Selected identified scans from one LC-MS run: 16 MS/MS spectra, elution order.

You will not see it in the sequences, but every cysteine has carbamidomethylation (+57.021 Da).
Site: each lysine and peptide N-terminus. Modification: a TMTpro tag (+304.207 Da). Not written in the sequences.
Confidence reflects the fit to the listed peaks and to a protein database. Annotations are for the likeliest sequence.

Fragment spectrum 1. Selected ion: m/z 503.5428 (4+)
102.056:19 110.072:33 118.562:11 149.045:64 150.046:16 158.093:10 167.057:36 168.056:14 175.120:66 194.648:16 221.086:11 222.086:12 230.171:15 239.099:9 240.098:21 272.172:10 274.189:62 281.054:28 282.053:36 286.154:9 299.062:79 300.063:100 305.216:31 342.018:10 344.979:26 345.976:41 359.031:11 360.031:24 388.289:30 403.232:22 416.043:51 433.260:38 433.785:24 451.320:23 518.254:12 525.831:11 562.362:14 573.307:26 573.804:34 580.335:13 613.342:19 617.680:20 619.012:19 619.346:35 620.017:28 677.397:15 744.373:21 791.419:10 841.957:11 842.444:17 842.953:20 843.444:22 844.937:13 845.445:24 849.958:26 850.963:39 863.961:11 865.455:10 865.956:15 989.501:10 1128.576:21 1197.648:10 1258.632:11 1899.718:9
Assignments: 102.056 is E immonium | 158.093 is y1-NH3 | 175.120 is y1 | 274.189 is y2 | 305.216 is whole tag | 403.232 is y3 | 433.785 is b2^2+ | 518.254 is y4 | 525.831 is b4^2+ | 573.307 is y10^2+ | 573.804 is y10^2+ isotope | 744.373 is y6-NH3 | 842.444 is y7-H2O | 843.444 is y7-NH3 | 1128.576 is y10-NH3
Putative peptide: KEPSTVSRDEVR (99%)
Cleavages seen: 6 of 11
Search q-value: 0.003
Source protein: Microtubule-associated protein 2 (Map2, P20357)
Taxon: Mus musculus
Residues whose order the peaks leave open: K1-E2, P3-S4, T5-R8

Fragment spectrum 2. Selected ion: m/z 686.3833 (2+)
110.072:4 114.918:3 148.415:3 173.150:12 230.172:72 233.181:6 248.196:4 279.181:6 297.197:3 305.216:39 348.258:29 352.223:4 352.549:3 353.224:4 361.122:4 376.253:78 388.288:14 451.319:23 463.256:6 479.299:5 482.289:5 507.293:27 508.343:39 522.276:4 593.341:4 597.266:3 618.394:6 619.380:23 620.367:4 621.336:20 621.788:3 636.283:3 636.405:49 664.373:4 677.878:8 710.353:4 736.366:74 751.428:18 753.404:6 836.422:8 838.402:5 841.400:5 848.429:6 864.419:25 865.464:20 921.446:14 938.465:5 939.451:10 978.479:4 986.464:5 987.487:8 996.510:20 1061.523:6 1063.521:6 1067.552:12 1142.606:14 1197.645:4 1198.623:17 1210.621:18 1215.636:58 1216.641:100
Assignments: 305.216 is whole tag | 348.258 is a1 | 376.253 is b1 | 451.319 is y1 | 479.299 is a2 | 507.293 is b2 | 508.343 is y2 | 593.341 is a3 | 618.394 is y3-H2O | 619.380 is y3-NH3 | 621.336 is b3 | 636.405 is y3 | 677.878 is precursor-NH3^2+ | 736.366 is b4 | 751.428 is y4 | 836.422 is a5 | 864.419 is b5 | 865.464 is y5 | 921.446 is b6 | 996.510 is y6
Putative peptide: AMNDQGK (99%)
Cleavages seen: 6 of 6
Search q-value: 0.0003
Source protein: Prostaglandin E synthase 2 (Ptges2, Q8BWM0)
Taxon: Mus musculus
Residues whose order the peaks leave open: none

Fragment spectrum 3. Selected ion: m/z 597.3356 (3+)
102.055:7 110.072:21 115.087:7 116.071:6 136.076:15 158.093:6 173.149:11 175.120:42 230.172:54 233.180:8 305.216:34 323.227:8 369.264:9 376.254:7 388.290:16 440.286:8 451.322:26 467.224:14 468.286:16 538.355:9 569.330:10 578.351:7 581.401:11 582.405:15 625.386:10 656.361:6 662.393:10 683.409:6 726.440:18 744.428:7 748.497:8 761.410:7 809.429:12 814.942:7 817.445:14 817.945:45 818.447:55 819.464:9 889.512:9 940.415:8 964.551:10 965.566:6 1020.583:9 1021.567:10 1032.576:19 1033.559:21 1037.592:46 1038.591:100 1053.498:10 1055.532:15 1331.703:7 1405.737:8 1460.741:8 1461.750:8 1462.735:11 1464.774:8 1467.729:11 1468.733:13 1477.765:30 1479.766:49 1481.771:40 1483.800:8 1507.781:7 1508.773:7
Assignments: 102.055 is E immonium | 136.076 is Y immonium | 158.093 is y1-NH3 | 175.120 is y1 | 305.216 is whole tag | 369.264 is b1^2+ | 467.224 is y3 | 662.393 is b6^2+ | 940.415 is y7 | 1053.498 is y8
Putative peptide: KLSQEEYER (90%)
Cleavages seen: 4 of 8
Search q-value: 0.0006
Source protein: Transport and Golgi organization protein 1 homolog (Mia3, Q8BI84)
Taxon: Mus musculus
Residues whose order the peaks leave open: S3-E6, Y7-E8

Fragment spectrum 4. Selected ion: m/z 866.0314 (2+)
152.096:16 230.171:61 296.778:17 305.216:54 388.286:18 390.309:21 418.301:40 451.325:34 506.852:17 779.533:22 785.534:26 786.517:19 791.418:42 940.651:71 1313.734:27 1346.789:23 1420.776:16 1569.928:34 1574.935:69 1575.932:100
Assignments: 305.216 is whole tag | 390.309 is a1 | 418.301 is b1 | 451.325 is y1 | 791.418 is b4 | 940.651 is y3
Putative peptide: IEEDGKK (85%)
Cleavages seen: 3 of 6
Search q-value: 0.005
Source protein: Eukaryotic translation initiation factor 3 subunit G (Eif3g, Q9Z1D1)
Taxon: Mus musculus
Residues whose order the peaks leave open: E2-D4, G5-K6

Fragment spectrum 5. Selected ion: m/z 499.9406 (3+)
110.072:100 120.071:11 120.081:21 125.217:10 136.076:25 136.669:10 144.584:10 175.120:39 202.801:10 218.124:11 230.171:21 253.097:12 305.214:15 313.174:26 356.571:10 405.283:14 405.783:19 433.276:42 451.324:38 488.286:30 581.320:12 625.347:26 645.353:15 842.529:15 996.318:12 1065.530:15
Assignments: 110.072 is H immonium | 175.120 is y1 | 305.214 is whole tag | 313.174 is y5^2+ | 405.283 is a1 | 433.276 is b1 | 488.286 is y4 | 625.347 is y5 | 645.353 is b3 | 1065.530 is y9
Putative peptide: QPDLDHALER (98%)
Cleavages seen: 5 of 9
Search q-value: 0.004
Source protein: Ribosome-releasing factor 2, mitochondrial (Gfm2, Q8R2Q4)
Taxon: Mus musculus
Residues whose order the peaks leave open: P2-D3, L4-D5, A7-E9

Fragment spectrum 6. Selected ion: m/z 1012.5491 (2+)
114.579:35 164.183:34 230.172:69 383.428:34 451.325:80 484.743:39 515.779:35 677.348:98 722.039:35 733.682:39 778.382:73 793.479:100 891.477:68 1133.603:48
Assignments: 451.325 is y1 | 677.348 is b4 | 778.382 is b5 | 793.479 is y5 | 891.477 is b6 | 1133.603 is y8
Putative peptide: AEGDTLPENPSGTK (90%)
Cleavages seen: 5 of 13
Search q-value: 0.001
Source protein: Alsin (Als2, Q920R0)
Taxon: Mus musculus
Residues whose order the peaks leave open: A1-D4, P7-N9, P10-T13

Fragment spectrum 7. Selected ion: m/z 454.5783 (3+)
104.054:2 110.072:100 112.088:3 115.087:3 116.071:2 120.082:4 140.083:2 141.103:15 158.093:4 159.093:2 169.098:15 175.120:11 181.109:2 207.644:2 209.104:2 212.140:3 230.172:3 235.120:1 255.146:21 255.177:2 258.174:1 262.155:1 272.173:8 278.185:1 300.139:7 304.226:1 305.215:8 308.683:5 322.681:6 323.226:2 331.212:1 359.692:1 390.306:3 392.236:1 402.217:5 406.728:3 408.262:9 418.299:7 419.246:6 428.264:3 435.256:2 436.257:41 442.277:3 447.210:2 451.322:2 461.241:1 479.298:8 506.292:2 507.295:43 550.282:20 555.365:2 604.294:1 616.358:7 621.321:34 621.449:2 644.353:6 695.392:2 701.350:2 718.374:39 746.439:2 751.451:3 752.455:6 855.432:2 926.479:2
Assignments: 104.054 is M immonium | 110.072 is H immonium | 112.088 is R-NH3 immonium | 120.082 is F immonium | 141.103 is internal PA-CO | 158.093 is y1-NH3 | 169.098 is internal PA | 175.120 is y1 | 181.109 is internal AH-CO | 209.104 is internal AH | 235.120 is internal HP | 255.146 is y2-NH3 | 272.173 is y2 | 300.139 is internal PAM | 305.215 is whole tag | 322.681 is b3^2+ | 359.692 is y6^2+ | 402.217 is y3-NH3 | 406.728 is b5^2+ | 408.262 is a1 | 419.246 is y3 | 436.257 is b1 | 447.210 is internal PAMF | 479.298 is a2 | 507.295 is b2 | 550.282 is y4 | 604.294 is y5-NH3 | 616.358 is a3 | 621.321 is y5 | 644.353 is b3 | 701.350 is y6-NH3 | 718.374 is y6 | 855.432 is y7 | 926.479 is y8
Putative peptide: MAHPAMFPR (99%)
Cleavages seen: 8 of 8
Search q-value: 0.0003
Source protein: TSC22 domain family protein 1 (Tsc22d1, P62500)
Taxon: Mus musculus
Residues whose order the peaks leave open: none

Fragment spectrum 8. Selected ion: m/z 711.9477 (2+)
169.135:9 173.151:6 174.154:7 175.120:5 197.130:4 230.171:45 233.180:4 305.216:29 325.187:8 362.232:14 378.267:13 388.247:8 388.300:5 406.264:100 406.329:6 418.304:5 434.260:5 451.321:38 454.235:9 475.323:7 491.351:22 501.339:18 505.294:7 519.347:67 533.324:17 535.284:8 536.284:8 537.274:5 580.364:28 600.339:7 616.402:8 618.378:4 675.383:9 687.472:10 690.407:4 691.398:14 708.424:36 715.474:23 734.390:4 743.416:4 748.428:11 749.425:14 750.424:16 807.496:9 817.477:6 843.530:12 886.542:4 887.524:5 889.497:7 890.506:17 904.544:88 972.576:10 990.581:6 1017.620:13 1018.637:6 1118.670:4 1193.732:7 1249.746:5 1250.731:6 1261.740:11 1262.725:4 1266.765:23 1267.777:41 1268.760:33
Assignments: 169.135 is internal PV-CO | 197.130 is internal PV | 305.216 is whole tag | 325.187 is internal PVQ | 378.267 is a1 | 406.264 is b1 | 451.321 is y1 | 454.235 is internal PVQE | 491.351 is a2 | 501.339 is b2-H2O | 519.347 is b2 | 580.364 is y2 | 616.402 is b3 | 687.472 is a4 | 690.407 is y3-H2O | 691.398 is y3-NH3 | 708.424 is y3 | 715.474 is b4 | 807.496 is y4 | 843.530 is b5 | 886.542 is y5-H2O | 887.524 is y5-NH3 | 904.544 is y5 | 972.576 is b6 | 1017.620 is y6
Putative peptide: TLPVQEK (99%)
Cleavages seen: 6 of 6
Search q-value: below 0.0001
Source protein: NADH dehydrogenase (Ubiquinone) flavoprotein 3 (Ndufv3, Q91WP8)
Taxon: Mus musculus
Residues whose order the peaks leave open: none

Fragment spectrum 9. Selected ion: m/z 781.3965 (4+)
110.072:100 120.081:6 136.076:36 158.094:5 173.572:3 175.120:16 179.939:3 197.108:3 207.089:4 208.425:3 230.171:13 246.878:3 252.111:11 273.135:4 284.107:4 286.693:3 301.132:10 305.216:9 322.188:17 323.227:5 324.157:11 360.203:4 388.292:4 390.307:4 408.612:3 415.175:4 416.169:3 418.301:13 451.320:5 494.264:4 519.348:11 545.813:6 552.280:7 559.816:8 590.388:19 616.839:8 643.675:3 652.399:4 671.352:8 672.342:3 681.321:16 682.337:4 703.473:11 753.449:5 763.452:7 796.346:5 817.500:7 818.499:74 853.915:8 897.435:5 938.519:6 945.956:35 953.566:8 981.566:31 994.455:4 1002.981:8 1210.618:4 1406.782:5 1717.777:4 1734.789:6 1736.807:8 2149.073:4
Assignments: 110.072 is H immonium | 120.081 is F immonium | 136.076 is Y immonium | 158.094 is y1-NH3 | 175.120 is y1 | 252.111 is internal HN | 273.135 is internal YH-CO | 301.132 is internal YH | 305.216 is whole tag | 322.188 is y2 | 390.307 is a1 | 415.175 is internal YHN | 418.301 is b1 | 519.348 is b2 | 552.280 is y4 | 559.816 is b7^2+ | 590.388 is b3 | 616.839 is b8^2+ | 681.321 is y5 | 703.473 is b4 | 796.346 is y6 | 818.499 is b5 | 853.915 is y11^2+ | 897.435 is y12^2+ | 945.956 is y13^2+ | 953.566 is a6 | 981.566 is b6 | 994.455 is y14-NH3^2+ | 1002.981 is y14^2+
Putative peptide: LTALDYHNPSGFNCKDETEFR (99%)
Cleavages seen: 15 of 20
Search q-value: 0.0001
Source protein: RNA transcription, translation and transport factor protein (RTRAF, Q9CQE8)
Taxon: Mus musculus
Residues whose order the peaks leave open: G11-K15, T18-E19

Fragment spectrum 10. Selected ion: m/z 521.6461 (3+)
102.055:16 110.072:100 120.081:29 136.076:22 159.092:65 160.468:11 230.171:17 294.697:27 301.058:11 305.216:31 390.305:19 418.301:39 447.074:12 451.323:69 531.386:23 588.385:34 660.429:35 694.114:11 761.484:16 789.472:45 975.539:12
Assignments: 102.055 is E immonium | 110.072 is H immonium | 159.092 is W immonium | 294.697 is y2^2+ | 305.216 is whole tag | 390.305 is a1 | 418.301 is b1 | 451.323 is y1 | 531.386 is b2 | 588.385 is y2 | 660.429 is b3 | 789.472 is b4
Putative peptide: ILEEWHK (99%)
Cleavages seen: 6 of 6
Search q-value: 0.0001
Source protein: WW domain-containing oxidoreductase (Wwox, Q91WL8)
Taxon: Mus musculus
Residues whose order the peaks leave open: none

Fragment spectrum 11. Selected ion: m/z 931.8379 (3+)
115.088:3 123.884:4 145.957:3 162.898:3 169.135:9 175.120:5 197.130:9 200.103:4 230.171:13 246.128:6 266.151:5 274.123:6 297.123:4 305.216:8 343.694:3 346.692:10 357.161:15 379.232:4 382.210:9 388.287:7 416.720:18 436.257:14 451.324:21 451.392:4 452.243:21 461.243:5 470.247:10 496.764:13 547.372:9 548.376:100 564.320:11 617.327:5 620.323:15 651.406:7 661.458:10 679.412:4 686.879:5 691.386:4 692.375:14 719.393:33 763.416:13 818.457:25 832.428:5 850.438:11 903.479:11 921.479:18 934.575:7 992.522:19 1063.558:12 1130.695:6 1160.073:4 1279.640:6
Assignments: 169.135 is internal PV-CO | 197.130 is internal PV | 200.103 is internal QA | 246.128 is internal CL-CO | 274.123 is internal CL | 305.216 is whole tag | 357.161 is internal PVC | 382.210 is internal GQPV | 436.257 is b1 | 451.324 is y1 | 470.247 is internal PVCL | 548.376 is y2 | 564.320 is b2 | 661.458 is y3 | 692.375 is b3 | 763.416 is b4 | 832.428 is b5-H2O | 850.438 is b5 | 903.479 is b6-H2O | 921.479 is b6 | 934.575 is y5 | 992.522 is b7 | 1063.558 is b8 | 1130.695 is y7 | 1279.640 is b10
Putative peptide: MQQASAAASEAQGQPVCLLPK (99%)
Cleavages seen: 14 of 20
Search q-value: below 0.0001
Source protein: Arginyl-tRNA--protein transferase 1 (Ate1, Q9Z2A5)
Taxon: Mus musculus
Residues whose order the peaks leave open: S9-E10, A11-Q14, P15-V16, C17-L18

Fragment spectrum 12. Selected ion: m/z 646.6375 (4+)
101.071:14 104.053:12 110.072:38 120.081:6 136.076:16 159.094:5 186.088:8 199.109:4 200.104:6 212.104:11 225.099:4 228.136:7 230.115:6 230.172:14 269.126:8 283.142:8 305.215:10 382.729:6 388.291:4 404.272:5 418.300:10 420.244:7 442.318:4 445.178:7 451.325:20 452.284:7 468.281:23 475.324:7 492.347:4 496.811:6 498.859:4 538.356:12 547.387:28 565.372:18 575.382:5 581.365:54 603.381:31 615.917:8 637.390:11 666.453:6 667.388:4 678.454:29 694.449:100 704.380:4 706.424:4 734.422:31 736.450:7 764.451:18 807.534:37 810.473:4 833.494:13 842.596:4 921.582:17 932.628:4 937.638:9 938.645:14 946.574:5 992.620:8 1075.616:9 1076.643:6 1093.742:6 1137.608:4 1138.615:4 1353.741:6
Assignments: 101.071 is Q immonium | 104.053 is M immonium | 110.072 is H immonium | 136.076 is Y immonium | 305.215 is whole tag | 418.300 is b1 | 442.318 is y2^2+ | 451.325 is y1 | 475.324 is b2 | 498.859 is y3^2+ | 547.387 is y4^2+ | 575.382 is a3 | 603.381 is b3 | 615.917 is y5^2+ | 706.424 is a4 | 734.422 is b4 | 810.473 is y8-H2O^2+ | 833.494 is b5 | 946.574 is b6 | 1075.616 is b7
Putative peptide: LGQMVLEYDHPLKK (99%)
Cleavages seen: 12 of 13
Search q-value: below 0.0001
Source protein: Nck-associated protein 1-like (Nckap1l, Q8K1X4)
Taxon: Mus musculus
Residues whose order the peaks leave open: Y8-D9

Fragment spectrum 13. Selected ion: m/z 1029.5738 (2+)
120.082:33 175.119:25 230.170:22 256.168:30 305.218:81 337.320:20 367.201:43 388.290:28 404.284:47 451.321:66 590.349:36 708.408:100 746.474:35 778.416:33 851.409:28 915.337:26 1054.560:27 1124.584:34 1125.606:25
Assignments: 120.082 is F immonium | 305.218 is whole tag | 404.284 is b1 | 451.321 is y1 | 590.349 is b3 | 708.408 is y3 | 778.416 is b5 | 1124.584 is b9
Putative peptide: VADGMAFGALLPCK (90%)
Cleavages seen: 6 of 13
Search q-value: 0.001
Source protein: Poly [ADP-ribose] polymerase 1 (Parp1, P11103)
Taxon: Mus musculus
Residues whose order the peaks leave open: A2-D3, G4-M5, A6-A9, P12-C13

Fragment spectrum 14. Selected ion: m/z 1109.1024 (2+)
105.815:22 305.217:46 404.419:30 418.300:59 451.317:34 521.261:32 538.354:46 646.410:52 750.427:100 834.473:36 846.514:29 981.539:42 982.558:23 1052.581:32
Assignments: 305.217 is whole tag | 418.300 is b1 | 451.317 is y1 | 538.354 is y2 | 646.410 is b3 | 750.427 is y4 | 834.473 is b5 | 981.539 is b6 | 1052.581 is b7
Putative peptide: ILDGMFAVCGVPDSK (99%)
Cleavages seen: 8 of 14
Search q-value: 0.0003
Source protein: Histidine--tRNA ligase, cytoplasmic (Hars1, Q61035)
Taxon: Mus musculus
Residues whose order the peaks leave open: L2-D3, G4-M5, V8-V11, P12-D13

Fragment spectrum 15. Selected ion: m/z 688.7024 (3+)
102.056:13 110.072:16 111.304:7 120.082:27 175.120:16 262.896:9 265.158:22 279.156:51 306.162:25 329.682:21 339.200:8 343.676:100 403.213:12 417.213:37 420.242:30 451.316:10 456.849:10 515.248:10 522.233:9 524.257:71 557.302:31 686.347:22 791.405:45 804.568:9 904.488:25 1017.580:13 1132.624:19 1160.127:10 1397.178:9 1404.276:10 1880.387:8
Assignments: 102.056 is E immonium | 110.072 is H immonium | 120.082 is F immonium | 175.120 is y1 | 279.156 is b2^2+ | 306.162 is y2 | 343.676 is b3^2+ | 417.213 is b4^2+ | 420.242 is b1 | 515.248 is b6-H2O^2+ | 522.233 is y4 | 524.257 is b6^2+ | 557.302 is b2 | 686.347 is b3 | 791.405 is y7 | 904.488 is y8 | 1017.580 is y9 | 1132.624 is y10
Putative peptide: DHEFVDILGLVSEMR (99%)
Cleavages seen: 11 of 14
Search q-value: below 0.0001
Residues whose order the peaks leave open: G9-V11, S12-E13

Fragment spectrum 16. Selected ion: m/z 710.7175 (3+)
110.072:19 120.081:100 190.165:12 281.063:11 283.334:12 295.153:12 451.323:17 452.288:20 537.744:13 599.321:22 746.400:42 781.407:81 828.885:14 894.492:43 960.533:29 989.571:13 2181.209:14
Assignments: 110.072 is H immonium | 120.081 is F immonium | 295.153 is y2-NH3 | 452.288 is b1 | 599.321 is y5 | 746.400 is y6 | 781.407 is b4 | 894.492 is b5 | 960.533 is y8
Putative peptide: FVDDLFETLFSTVHR (90%)
Cleavages seen: 6 of 14
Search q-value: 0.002
Source protein: Plexin-A2 (Plxna2, P70207)
Taxon: Mus musculus
Residues whose order the peaks leave open: V2-D4, F6-E7, T8-L9, S11-R15

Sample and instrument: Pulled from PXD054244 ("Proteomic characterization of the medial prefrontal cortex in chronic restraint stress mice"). The sample is from Mus musculus. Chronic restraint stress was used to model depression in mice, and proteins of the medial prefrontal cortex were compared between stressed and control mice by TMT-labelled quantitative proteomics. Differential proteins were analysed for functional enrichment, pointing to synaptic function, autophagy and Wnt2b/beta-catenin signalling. Digestion: trypsin. The instrument in this experiment was Orbitrap Fusion Lumos.